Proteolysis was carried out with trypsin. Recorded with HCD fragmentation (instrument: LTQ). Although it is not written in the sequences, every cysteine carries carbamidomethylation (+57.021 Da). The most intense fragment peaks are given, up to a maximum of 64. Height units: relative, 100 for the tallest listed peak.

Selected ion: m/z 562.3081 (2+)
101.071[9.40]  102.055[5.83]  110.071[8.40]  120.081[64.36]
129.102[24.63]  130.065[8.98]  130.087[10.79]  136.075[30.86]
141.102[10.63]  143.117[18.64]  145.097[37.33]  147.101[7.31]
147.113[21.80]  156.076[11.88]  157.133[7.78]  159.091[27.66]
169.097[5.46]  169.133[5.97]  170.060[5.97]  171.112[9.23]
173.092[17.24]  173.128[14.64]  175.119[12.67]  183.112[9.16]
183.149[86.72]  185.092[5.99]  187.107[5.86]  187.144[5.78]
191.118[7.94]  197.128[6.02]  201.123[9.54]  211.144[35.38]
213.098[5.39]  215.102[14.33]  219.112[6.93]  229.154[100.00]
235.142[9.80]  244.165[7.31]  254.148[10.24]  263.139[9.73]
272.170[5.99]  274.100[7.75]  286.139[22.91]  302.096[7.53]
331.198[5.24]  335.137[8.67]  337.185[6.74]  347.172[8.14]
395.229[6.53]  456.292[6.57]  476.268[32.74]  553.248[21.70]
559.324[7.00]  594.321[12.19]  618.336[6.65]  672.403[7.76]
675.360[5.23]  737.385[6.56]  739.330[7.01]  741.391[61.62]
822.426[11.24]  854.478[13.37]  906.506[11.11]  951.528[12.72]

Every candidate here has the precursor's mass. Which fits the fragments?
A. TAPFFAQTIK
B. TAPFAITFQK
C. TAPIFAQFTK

Candidate C, TAPIFAQFTK.

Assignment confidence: 0.90
Peaks accounted for: 147.113 is y1, 395.229 is y3, 594.321 is y5, 741.391 is y6, 854.478 is y7, 951.528 is y8, 476.268 is y8(2+), 173.092 is b2, 129.102 is y1-H2O, 130.087 is y1-NH3, 145.097 is a2, 347.172 is internal FAQ, 101.071 is Q immonium, 120.081 is F immonium